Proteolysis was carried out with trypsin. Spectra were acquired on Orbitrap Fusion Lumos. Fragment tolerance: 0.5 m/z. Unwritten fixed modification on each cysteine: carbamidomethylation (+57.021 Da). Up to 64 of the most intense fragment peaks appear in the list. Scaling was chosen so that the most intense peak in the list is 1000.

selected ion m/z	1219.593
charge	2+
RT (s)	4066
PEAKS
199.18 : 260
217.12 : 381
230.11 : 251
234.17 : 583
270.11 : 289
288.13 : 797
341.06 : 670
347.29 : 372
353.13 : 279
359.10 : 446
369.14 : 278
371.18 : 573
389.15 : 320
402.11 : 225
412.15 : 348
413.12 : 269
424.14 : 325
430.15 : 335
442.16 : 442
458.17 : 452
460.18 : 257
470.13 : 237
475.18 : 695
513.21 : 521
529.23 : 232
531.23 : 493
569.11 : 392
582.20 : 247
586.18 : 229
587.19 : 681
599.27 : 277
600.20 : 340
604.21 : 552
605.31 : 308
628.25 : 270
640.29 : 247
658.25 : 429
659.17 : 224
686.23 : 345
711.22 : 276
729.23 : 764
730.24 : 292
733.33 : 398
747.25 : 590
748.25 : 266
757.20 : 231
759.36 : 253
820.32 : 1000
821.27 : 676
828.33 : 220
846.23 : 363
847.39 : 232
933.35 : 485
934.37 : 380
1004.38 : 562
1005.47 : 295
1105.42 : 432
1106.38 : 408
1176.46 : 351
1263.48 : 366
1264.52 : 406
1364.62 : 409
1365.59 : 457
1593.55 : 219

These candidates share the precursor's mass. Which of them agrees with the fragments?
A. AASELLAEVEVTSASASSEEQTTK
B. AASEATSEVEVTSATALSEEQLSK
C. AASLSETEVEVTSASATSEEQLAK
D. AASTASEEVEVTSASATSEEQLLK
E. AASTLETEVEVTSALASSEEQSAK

Candidate B, AASEATSEVEVTSATALSEEQLSK.

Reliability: high
Annotated peaks:
234.17  y2
347.29  y3
475.18  y4
604.21  y5
733.33  y6
820.32  y7
933.35  y8
1004.38  y9
1105.42  y10
1176.46  y11
1263.48  y12
1364.62  y13
230.11  b3
359.10  b4
430.15  b5
531.23  b6
747.25  b8
846.23  b9
586.18  y5-H2O
341.06  b4-H2O
412.15  b5-H2O
513.21  b6-H2O
600.20  b7-H2O
729.23  b8-H2O
828.33  b9-H2O
402.11  a5
730.24  b8-H2O isotope
748.25  b8 isotope
821.27  y7 isotope
847.39  b9 isotope
1005.47  y9 isotope